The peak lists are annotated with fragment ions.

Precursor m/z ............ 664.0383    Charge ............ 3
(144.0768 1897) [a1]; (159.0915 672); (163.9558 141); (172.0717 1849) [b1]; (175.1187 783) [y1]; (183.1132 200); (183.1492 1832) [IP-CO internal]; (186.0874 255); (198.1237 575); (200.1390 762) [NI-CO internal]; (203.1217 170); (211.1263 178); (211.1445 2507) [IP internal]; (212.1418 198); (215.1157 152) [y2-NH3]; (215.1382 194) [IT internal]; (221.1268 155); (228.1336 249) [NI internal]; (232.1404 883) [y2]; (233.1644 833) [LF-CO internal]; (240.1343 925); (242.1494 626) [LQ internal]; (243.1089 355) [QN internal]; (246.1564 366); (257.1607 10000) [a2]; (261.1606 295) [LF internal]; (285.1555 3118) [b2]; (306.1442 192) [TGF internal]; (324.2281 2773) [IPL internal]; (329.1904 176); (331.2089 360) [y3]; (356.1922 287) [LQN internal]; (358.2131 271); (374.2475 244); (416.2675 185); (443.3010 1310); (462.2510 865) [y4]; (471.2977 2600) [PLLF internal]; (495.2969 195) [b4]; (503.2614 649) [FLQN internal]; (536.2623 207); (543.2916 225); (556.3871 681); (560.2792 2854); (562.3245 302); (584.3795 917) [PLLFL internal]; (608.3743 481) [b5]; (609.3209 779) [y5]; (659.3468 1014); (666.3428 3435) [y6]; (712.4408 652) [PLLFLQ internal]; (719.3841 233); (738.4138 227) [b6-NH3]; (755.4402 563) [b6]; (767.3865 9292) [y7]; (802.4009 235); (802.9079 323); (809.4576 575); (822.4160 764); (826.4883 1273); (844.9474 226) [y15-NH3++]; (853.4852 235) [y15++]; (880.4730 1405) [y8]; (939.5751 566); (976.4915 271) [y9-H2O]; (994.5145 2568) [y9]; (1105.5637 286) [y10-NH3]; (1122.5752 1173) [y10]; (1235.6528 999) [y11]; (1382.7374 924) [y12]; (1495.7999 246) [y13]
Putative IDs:
  [+57.0215]-NIPLLFLQNITGFMVGR (confidence 85%)
Mods: carbamidomethylation on the N-terminus | Error: +3.1 ppm | Matched intensity: 79% | Bond coverage: 15 of 16 | Organism: Homo sapiens | Measured neutral mass: 1989.093 Da | Order taken from the database: P3-L4

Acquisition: Organism(s): Homo sapiens. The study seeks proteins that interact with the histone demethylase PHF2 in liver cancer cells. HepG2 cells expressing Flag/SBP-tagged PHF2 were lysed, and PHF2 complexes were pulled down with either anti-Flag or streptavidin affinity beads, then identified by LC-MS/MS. Experimental condition: strain: HepG2; material: cells; genotype: overexpression of Flag/SBP-tagged PHF2; extract: streptavidin affinity pull-down; treatment: bait: Flag/SBP-PHF2. Protease used: trypsin. Instrument: Q Exactive (fragmentation by HCD).